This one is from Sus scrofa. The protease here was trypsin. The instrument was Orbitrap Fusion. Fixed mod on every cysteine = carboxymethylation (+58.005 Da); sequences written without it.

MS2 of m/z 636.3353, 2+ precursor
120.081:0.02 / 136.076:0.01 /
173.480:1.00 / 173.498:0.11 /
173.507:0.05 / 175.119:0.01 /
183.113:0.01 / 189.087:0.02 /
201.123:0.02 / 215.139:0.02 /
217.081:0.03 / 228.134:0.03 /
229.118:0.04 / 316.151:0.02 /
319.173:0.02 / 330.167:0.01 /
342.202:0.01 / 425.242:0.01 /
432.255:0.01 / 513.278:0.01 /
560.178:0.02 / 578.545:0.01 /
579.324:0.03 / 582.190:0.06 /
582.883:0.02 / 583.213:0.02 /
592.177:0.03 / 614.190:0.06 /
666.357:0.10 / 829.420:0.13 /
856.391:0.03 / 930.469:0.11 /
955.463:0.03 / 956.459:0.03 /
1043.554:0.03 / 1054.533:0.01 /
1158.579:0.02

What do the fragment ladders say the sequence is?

The precursor has m/z 636.3353 and charge 2+, which gives a neutral mass of 1270.656 Da.

y series, reading in from the C-terminus, initial value water plus a proton (19.018):
y1 175.119: +156.101 = R
y3 319.173: +144.054 = maybe G + S; order not shown
y4 432.255: +113.082 = L/I
y5 579.324: +147.069 = F
y6 666.357: +87.033 = S
y7 829.420: +163.063 = Y
y8 930.469: +101.049 = T
y9 1043.554: +113.085 = L/I
y10 1158.579: +115.025 = D
From: last y ion; to: whole peptide (MH+); difference: 113.08 = L/I

The b series is read from the N-terminus and starts from a proton (1.007):
b2 229.118: +228.111 = maybe D + L/I, or E + V, or M + P; order not shown
b3 342.202: +113.084 = L/I

These singly charged ions give only part of the sequence: LDLTYSFL[144.054]R. L is written for L/I.

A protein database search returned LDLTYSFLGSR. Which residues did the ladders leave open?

144.054 = GS (calculated 144.053)
Calculated mass 1270.656 Da; observed 1270.656 Da.

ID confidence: 0.99
Identified fragments: 120.081 -> imm. F; 136.076 -> imm. Y; 175.119 -> y1; 201.123 -> a2; 229.118 -> b2; 319.173 -> y3; 330.167 -> DLT internal; 342.202 -> b3; 425.242 -> b4-H2O; 432.255 -> y4; 513.278 -> y9-H2O++; 579.324 -> y5; 666.357 -> y6; 829.420 -> y7; 930.469 -> y8; 1043.554 -> y9; 1158.579 -> y10